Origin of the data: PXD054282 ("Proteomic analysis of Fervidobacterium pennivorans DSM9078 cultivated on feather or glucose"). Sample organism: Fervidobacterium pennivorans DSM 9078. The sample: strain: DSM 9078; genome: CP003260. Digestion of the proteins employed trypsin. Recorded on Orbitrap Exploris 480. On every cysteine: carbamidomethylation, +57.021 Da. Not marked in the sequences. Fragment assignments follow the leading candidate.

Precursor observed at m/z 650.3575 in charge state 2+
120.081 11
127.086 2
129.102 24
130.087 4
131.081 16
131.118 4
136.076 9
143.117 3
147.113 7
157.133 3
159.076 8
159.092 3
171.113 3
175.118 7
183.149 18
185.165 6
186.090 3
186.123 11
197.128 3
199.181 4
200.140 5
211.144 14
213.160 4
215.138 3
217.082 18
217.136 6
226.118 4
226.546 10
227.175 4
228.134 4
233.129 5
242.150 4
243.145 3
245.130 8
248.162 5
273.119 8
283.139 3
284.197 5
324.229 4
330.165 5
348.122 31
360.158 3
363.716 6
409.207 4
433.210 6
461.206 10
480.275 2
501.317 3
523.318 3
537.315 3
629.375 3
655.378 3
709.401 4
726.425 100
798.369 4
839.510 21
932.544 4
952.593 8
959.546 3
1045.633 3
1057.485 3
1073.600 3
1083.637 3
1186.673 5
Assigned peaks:
mz,ion
175.118,y1 +R
501.317,y5
629.375,y6 +Q
726.425,y7 +P
363.716,y7++
839.510,y8 +L
952.593,y9 +L
1083.637,y10 +M
217.082,b2 +TD
348.122,b3 +M
461.206,b4 +L
709.401,y7-NH3
433.210,a4
143.117,int GL-CO
171.113,int GL
183.149,int LP-CO
199.181,int LL-CO
211.144,int LP
217.136,int ML-CO
226.118,int PQ
227.175,int LL
245.130,int ML
283.139,int PQG
324.229,int LLP
360.158,int DML
Plausible peptides:
* TDMLLPQGVGLR | firm, 99%
Modifications: none
Chemical formula: C56H98N16O17S
Calculated monoisotopic mass: 1298.7017 Da
Error: -0.9 ppm
Bonds covered: 7 of 11
From protein: Permease component of ribose/xylose/arabinose/galactoside ABC-type transporters (Ferpe_1693, H9UE08)
Location: 158-169
Residues the ladder does not order: T1-D2, G8-L11